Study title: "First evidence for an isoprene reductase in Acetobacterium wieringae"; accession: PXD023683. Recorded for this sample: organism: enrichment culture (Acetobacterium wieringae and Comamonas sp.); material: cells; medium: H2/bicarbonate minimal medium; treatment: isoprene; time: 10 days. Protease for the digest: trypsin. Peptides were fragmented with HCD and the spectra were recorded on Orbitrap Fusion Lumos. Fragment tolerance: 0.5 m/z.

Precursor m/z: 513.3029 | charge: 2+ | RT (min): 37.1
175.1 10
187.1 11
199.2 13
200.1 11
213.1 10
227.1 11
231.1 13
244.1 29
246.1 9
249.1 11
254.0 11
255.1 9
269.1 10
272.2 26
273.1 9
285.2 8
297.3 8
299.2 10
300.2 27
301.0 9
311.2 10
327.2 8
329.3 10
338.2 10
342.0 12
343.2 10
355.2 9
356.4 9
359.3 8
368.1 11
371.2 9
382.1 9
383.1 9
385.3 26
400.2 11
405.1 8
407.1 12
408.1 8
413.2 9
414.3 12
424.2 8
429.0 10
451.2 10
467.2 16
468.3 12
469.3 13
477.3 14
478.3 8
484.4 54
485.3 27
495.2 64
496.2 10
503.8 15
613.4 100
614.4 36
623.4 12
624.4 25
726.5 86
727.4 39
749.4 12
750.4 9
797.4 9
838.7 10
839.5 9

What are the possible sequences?
ADILEVIPR
Certainty: near certain

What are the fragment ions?
y_1 +R 175.1 | y_3 +IP 385.3 | y_4 +V 484.4 | y_5 +E 613.4 | y_6 +L 726.5 | y_7 +I 839.5 | b_2 +AD 187.1 | b_3 +I 300.2 | b_4 +L 413.2 | b_6-H2O 623.4 | y_2 or a_3 272.2 | y_5 iso1 614.4 | y_6 iso1 727.4

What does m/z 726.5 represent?
m/z 726.5 = y_6; the last 6 residues (LEVIPR), charge 1+.

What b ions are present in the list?
b2, b3 and b4.

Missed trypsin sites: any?
No, none.

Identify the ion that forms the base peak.
m/z 613.4 is identified as y_5, representing the last 5 residues (EVIPR), charge 1+.